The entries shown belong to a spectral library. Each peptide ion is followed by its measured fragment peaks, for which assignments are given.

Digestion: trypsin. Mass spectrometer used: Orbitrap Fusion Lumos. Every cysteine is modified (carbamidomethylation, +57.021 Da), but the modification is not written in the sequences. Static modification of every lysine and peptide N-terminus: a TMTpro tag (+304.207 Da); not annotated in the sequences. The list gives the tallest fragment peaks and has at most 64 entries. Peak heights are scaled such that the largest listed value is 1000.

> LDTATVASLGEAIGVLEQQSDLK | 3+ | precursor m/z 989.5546
115.5000: I = 48
142.3937: I = 44
142.5694: I = 68
186.4949: I = 50
214.9386: I = 52
216.9969: I = 45
226.8213: I = 1000
246.3335: I = 53
260.9654: I = 41
268.9257: I = 46
394.7248: I = 65
398.8481: I = 45
403.7319: I = 66
418.2974: I = 54 <b(1)>
444.2601: I = 298
451.3188: I = 274 <y(1)>
453.2664: I = 108
488.7829: I = 251
523.2946: I = 254
532.2993: I = 120
533.3228: I = 78 <b(2)>
564.4019: I = 155 <y(2)>
579.8364: I = 211
588.8440: I = 75
617.3503: I = 138
679.4296: I = 129 <y(3)>
681.8738: I = 106
705.4089: I = 114 <b(4)>
766.4610: I = 215 <y(4)>
788.4473: I = 96 <b(5)-H2O>
806.4530: I = 108 <b(5)>
887.5159: I = 106 <b(6)-H2O>
894.5212: I = 127 <y(5)>
905.5245: I = 199 <b(6)>
976.5599: I = 227 <b(7)>
1005.5703: I = 66
1022.5778: I = 52 <y(6)>
1045.5801: I = 184 <b(8)-H2O>
1063.5914: I = 108 <b(8)>
1151.6189: I = 162 <y(7)>
1156.0978: I = 59
1158.6622: I = 62 <b(9)-H2O>
1264.6984: I = 171 <y(8)>
1362.7377: I = 82 <b(11)>
1420.7936: I = 139 <y(10)>
1433.7415: I = 69
2324.3408: I = 60
2948.1248: I = 80
2981.5371: I = 266
ID confidence: secure

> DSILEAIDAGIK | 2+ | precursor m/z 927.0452
226.8123: I = 116
226.8283: I = 224
230.1699: I = 66
232.1762: I = 78
233.1798: I = 173
305.2142: I = 149 <cleaved tag>
388.2884: I = 52
420.2411: I = 546 <b(1)>
431.7453: I = 42
450.3161: I = 41
451.3198: I = 870 <y(1)>
460.2894: I = 32
467.2636: I = 32
479.2776: I = 57 <a(2)>
489.2606: I = 28 <b(2)-H2O>
507.2729: I = 387 <b(2)>
532.3253: I = 32
564.4045: I = 207 <y(2)>
592.3619: I = 279 <a(3)>
602.3458: I = 73 <b(3)-H2O>
620.3574: I = 675 <b(3)>
621.4244: I = 526 <y(3)>
647.3516: I = 27
670.3359: I = 27
691.4584: I = 30
692.4623: I = 878 <y(4)>
705.4438: I = 60 <a(4)>
733.4413: I = 554 <b(4)>
774.9427: I = 46
806.4860: I = 31
807.4886: I = 578 <y(5)>
830.4734: I = 28
834.4887: I = 71 <a(5)>
861.4800: I = 35
862.4829: I = 776 <b(5)>
905.5247: I = 54 <a(6)>
918.0422: I = 226 <precursor-H2O++>
920.5737: I = 299 <y(6)>
933.5205: I = 756 <b(6)>
991.6099: I = 394 <y(7)>
1001.4951: I = 39
1018.6111: I = 45 <a(7)>
1028.5907: I = 29 <b(7)-H2O>
1046.6041: I = 420 <b(7)>
1102.6410: I = 44 <y(8)-H2O>
1120.6522: I = 296 <y(8)>
1161.6313: I = 726 <b(8)>
1214.6432: I = 29
1232.6689: I = 316 <b(9)>
1233.7369: I = 220 <y(9)>
1273.7076: I = 48
1289.6907: I = 300 <b(10)>
1309.6292: I = 42
1346.8135: I = 90 <y(10)>
1374.7810: I = 62 <a(11)>
1402.7727: I = 162 <b(11)>
1433.8527: I = 165 <y(11)>
1532.8174: I = 28
1548.8768: I = 74
1620.9032: I = 73
1674.9357: I = 101
1691.9521: I = 574
1692.9497: I = 1000
1696.9609: I = 275
ID confidence: secure

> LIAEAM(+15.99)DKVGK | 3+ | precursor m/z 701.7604
226.8113: I = 56
226.8274: I = 151
230.1698: I = 27
232.1767: I = 65
233.1794: I = 85
277.2189: I = 28
305.2137: I = 109 <cleaved tag>
376.2884: I = 50
388.2865: I = 42
390.3033: I = 89 <a(1)>
404.2825: I = 59
418.2978: I = 240 <b(1)>
420.2401: I = 21
451.3191: I = 130 <y(1)>
489.3731: I = 21
503.3873: I = 29 <a(2)>
508.3404: I = 173 <y(2)>
520.3591: I = 151 <y(4)++>
531.3817: I = 126 <b(2)>
535.3199: I = 19
577.8680: I = 19 <y(5)++>
588.3671: I = 40
602.4187: I = 85 <b(3)>
607.4093: I = 94 <y(3)>
654.9111: I = 44
680.0925: I = 77
680.4266: I = 1000 <precursor-CH4SO+++>
695.3567: I = 43
696.3574: I = 45
716.9343: I = 59
731.4625: I = 102 <b(4)>
737.4127: I = 43
738.4185: I = 44
754.9500: I = 49
766.4698: I = 45
802.4963: I = 68 <b(5)>
811.4880: I = 46 <y(10)-CH4SO++>
825.4892: I = 25
843.4933: I = 24 <y(10)++>
868.0356: I = 31
878.5781: I = 37
879.5755: I = 58
904.0460: I = 51
939.5685: I = 320
940.0686: I = 577
971.5651: I = 103
972.0687: I = 267
1000.5606: I = 72 <b(7)-CH4SO>
1039.7111: I = 23 <y(4)>
1064.5647: I = 25 <b(7)>
1077.6389: I = 23
1148.6770: I = 25
1237.7743: I = 25 <y(6)-CH4SO>
1348.7665: I = 20
1372.8063: I = 23 <y(7)>
1461.8339: I = 22
1462.8521: I = 40
1508.8831: I = 19 <y(9)-CH4SO>
1646.9651: I = 19
1716.9976: I = 81
1718.9974: I = 162
1720.9944: I = 115
1780.9963: I = 26
1782.9904: I = 77
ID confidence: secure